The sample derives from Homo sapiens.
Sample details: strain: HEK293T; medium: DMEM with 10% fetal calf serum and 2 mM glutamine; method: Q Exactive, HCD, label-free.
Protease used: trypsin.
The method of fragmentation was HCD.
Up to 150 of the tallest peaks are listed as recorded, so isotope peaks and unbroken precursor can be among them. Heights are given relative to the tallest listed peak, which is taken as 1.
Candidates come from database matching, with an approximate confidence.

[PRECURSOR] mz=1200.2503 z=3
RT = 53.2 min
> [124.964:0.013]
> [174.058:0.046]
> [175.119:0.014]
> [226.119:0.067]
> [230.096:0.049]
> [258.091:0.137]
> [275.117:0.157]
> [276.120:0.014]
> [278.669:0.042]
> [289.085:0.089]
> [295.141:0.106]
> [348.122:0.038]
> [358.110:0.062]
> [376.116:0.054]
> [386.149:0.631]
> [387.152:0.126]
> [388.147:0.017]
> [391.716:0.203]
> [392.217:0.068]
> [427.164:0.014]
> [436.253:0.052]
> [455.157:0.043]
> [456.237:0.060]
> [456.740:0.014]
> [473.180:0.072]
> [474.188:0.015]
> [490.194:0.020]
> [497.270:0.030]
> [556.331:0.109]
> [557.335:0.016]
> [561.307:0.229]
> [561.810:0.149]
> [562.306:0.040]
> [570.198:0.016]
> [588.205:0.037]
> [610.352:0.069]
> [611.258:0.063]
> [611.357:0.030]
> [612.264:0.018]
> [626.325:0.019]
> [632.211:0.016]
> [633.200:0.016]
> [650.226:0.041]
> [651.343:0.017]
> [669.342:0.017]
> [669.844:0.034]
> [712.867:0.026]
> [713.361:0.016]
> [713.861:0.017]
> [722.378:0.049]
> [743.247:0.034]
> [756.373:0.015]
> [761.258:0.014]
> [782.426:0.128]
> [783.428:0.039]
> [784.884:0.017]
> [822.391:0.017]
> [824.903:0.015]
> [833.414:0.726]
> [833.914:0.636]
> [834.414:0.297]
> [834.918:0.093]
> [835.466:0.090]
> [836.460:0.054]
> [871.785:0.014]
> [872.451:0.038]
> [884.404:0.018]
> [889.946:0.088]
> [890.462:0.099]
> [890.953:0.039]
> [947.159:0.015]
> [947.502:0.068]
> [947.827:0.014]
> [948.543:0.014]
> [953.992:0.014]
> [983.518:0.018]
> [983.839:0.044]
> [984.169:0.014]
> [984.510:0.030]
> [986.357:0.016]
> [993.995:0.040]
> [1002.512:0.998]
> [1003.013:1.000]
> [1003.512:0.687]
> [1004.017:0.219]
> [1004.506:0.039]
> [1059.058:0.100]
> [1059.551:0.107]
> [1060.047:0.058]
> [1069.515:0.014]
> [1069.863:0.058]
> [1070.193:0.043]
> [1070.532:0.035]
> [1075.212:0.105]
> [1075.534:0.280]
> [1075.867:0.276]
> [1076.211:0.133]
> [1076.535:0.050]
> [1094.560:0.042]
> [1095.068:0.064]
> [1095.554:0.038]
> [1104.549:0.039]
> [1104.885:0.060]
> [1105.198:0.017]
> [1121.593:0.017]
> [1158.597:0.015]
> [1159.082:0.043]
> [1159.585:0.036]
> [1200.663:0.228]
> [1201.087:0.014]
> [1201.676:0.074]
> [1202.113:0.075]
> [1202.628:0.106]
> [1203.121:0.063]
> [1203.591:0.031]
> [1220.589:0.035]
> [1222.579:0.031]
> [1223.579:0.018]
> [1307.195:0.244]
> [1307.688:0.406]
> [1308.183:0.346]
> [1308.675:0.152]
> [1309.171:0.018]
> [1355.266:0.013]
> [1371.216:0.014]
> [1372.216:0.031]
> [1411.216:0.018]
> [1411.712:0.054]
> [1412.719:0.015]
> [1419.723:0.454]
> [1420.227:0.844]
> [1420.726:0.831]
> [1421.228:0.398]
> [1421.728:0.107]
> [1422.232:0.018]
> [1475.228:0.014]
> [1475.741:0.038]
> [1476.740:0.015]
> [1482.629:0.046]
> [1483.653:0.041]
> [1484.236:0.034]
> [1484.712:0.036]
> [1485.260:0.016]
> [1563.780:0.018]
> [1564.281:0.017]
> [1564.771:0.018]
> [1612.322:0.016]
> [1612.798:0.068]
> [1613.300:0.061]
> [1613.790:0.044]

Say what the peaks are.
174.058,b1
175.119,y1
226.119,internal-QP
230.096,internal-PC[Carbamidomethyl]-CO
258.091,internal-PC[Carbamidomethyl]
278.669,y5++
289.085,b2
348.122,a3
358.110,b3-H2O
376.116,b3
386.149,internal-PC[Carbamidomethyl]Q
387.152,internal-PC[Carbamidomethyl]Q M+1
391.716,y7++
392.217,y7++ M+1
436.253,internal-PQPL
455.157,b4-H2O
456.237,y8++
456.740,y8++ M+1
473.180,internal-SPC[Carbamidomethyl]Q
497.270,internal-PLSQA
556.331,y5
557.335,y5 M+1
561.307,y10++
561.810,y10++ M+1
610.352,internal-PLSQAL
611.258,internal-PC[Carbamidomethyl]QPQ
611.357,internal-PLSQAL M+1
612.264,internal-PC[Carbamidomethyl]QPQ M+1
633.200,b5
651.343,internal-PQPLSQ
669.342,y12++
712.867,y13++
743.247,b6-H2O
756.373,y14++
761.258,b6
782.426,y7
783.428,y7 M+1
784.884,y15++
824.903,y16-NH3++
833.414,y16++
833.914,y16++ M+1
834.414,y16++ M+2
834.918,y16++ M+3
889.946,y17++
953.992,y18++
986.357,b8
993.995,y19-NH3++
1002.512,y19++
1003.013,y19++ M+1
1003.512,y19++ M+2
1004.017,y19++ M+3
1059.058,y20++
1059.551,y20++ M+1
1060.047,y20++ M+2
1075.212,y30+++
1094.560,y21++
1095.068,y21++ M+1
1121.593,y10
1158.597,y22++
1202.113,y23++
1307.195,y25++
1307.688,y25++ M+1
1308.183,y25++ M+2
1308.675,y25++ M+3
1371.216,y26++
1411.216,y27-NH3++
1411.712,y27-NH3++ M+1
1419.723,y27++
1420.227,y27++ M+1
1420.726,y27++ M+2
1421.228,y27++ M+3
1482.629,b13
1563.780,y29++
1564.281,y29++ M+1
1564.771,y29++ M+2
1612.322,y30++

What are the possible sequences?
[Acetyl]-MDSPC[Carbamidomethyl]QPQPLSQALPQLPGSSSEPLEPEPGRAR
Certainty: high